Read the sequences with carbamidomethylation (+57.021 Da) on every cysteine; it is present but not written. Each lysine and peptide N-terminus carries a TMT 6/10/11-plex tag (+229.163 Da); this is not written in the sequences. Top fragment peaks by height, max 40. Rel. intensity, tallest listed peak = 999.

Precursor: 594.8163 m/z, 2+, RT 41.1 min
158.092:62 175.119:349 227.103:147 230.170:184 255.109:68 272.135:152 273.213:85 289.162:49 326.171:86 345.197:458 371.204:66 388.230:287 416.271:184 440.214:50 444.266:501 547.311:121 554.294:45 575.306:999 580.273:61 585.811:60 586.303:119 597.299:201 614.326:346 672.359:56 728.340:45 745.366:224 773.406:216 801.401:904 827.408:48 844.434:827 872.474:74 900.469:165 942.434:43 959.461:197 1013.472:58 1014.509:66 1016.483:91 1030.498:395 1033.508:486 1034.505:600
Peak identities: 175.119 = y1 +R, 289.162 = y2 +N, 388.230 = y3 +V, 614.326 = y5 +PE, 745.366 = y6 +M, 844.434 = y7 +V, 345.197 = b1 +D, 444.266 = b2 +V, 575.306 = b3 +M, 672.359 = b4 +P, 801.401 = b5 +E, 900.469 = b6 +V, 1014.509 = b7 +N, 158.092 = y1-17, 272.135 = y2-17, 371.204 = y3-17, 597.299 = y5-17, 728.340 = y6-17, 827.408 = y7-17, 416.271 = a2, 547.311 = a3, 773.406 = a5, 872.474 = a6, 585.811 = precursor-18^2, 586.303 = precursor-17^2, 227.103 = internal PE, 326.171 = internal PEV, 440.214 = internal PEVN, 230.170 = tag ion
Possible sequences:
#1 DVMPEVNR [0.99]
Modifications: only the fixed ones | Calculated monoisotopic mass: 1187.6171 Da | Precursor error: +0.8 ppm | Cleavages seen: 7 of 7 | Precursor neutral mass: 1187.618 Da

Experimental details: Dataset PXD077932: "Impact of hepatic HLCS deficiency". Organism: Mus musculus. Sample details: run type: fraction series; material: liver; genotype: Hlcs floxed; time: 24 h fasted; tmt mix: eGFP-injected control and iCre-injected Hlcs liver knockout; fraction: 24. Enzyme used for proteolysis: trypsin. Spectra were acquired by HCD fragmentation; the instrument was Orbitrap Fusion Lumos.